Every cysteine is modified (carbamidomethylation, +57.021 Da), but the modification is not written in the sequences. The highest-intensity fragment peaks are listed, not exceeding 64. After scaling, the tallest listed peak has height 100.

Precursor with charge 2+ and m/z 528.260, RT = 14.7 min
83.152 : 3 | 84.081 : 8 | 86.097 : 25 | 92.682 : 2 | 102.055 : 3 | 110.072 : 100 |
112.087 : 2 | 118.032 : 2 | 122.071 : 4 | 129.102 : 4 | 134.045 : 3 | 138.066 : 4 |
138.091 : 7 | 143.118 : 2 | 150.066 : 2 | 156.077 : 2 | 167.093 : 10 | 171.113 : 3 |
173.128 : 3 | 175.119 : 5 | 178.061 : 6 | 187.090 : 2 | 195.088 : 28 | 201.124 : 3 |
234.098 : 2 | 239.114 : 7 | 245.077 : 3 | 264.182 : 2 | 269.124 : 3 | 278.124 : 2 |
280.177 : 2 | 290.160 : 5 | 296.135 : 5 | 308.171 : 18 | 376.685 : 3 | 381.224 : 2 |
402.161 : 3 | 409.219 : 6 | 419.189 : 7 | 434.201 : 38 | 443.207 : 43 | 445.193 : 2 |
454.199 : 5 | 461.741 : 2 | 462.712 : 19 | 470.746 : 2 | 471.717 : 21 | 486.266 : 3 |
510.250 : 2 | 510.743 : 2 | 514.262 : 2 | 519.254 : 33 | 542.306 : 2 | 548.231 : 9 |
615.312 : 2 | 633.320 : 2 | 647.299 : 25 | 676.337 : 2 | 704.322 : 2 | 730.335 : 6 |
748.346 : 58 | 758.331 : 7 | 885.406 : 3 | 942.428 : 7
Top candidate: IGHTVERED (99%)
Mods: none
Molecular formula: C43H70N14O17
Calculated mass: 1054.5043 Da
Cleavages seen: 7 of 8
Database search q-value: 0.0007
Interpreted peaks: 86.097 is imm L/I | 102.055 is imm E | 110.072 is imm H | 112.087 is imm R-NH3 | 134.045 is y1 | 143.118 is a2 | 167.093 is internal GH-CO | 171.113 is b2 | 173.128 is internal TV-CO | 195.088 is internal GH | 201.124 is internal TV | 239.114 is internal HT | 245.077 is y2-H2O | 278.124 is internal GHT-H2O | 280.177 is a3 | 290.160 is b3-H2O | 296.135 is internal GHT | 308.171 is b3 | 381.224 is a4 | 402.161 is y3-NH3 | 409.219 is b4 | 419.189 is y3 | 434.201 is y7-H2O^2 | 443.207 is y7^2 | 461.741 is b8^2 | 462.712 is y8-H2O^2 | 471.717 is y8^2 | 486.266 is internal TVER | 514.262 is internal VERE | 519.254 is parent-H2O^2 | 548.231 is y4 | 647.299 is y5 | 730.335 is y6-H2O | 748.346 is y6 | 885.406 is y7 | 942.428 is y8

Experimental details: Recorded for this sample: method: data-dependent acquisition. The protease used was trypsin. Fragmentation method: HCD.